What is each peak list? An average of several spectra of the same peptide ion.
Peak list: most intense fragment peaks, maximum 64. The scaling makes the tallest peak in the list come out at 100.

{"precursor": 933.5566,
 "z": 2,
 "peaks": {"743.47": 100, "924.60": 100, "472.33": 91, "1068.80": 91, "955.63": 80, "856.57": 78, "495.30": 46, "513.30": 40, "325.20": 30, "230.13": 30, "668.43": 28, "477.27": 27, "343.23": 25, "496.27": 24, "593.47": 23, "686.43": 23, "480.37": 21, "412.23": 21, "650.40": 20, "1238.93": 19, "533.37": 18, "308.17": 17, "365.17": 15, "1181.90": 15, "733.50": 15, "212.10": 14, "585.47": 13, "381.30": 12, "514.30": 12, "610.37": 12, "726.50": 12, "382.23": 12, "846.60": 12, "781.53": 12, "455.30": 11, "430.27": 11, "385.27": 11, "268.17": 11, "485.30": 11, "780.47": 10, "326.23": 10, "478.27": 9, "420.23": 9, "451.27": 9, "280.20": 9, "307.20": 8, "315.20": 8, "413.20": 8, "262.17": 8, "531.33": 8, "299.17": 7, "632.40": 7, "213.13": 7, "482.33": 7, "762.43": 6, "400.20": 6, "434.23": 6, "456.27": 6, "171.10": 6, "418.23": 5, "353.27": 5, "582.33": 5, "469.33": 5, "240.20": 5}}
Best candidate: QTLSTPGIIVLGTIPISR, confident
Modified residues: none
Matched intensity: 65%
Order not fixed by the main ion series: Q1-T2, P15-I16, S17-R18
Matched peaks: 212.10 [b(2)-H2O] | 230.13 [b(2)] | 262.17 [y(2)] | 315.20 [a(3)] | 325.20 [b(3)-H2O] | 343.23 [b(3)] | 412.23 [b(4)-H2O] | 430.27 [b(4)] | 455.30 [y(4)-NH3] | 469.33 [y(9)-H2O++] | 472.33 [y(4)] | 513.30 [b(5)-H2O] | 531.33 [b(5)] | 585.47 [y(5)] | 610.37 [b(6)-H2O] | 686.43 [y(6)] | 726.50 [y(7)-NH3] | 743.47 [y(7)] | 762.43 [y(15)++] | 780.47 [b(8)-H2O] | 781.53 [b(8)-NH3] | 856.57 [y(8)] | 924.60 [precursor-H2O++] | 955.63 [y(9)] | 1068.80 [y(10)] | 1181.90 [y(11)] | 1238.93 [y(12)]

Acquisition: The material is from Rattus norvegicus. Fragmentation by CID. MS2 resolution: low (0.5 m/z tolerance).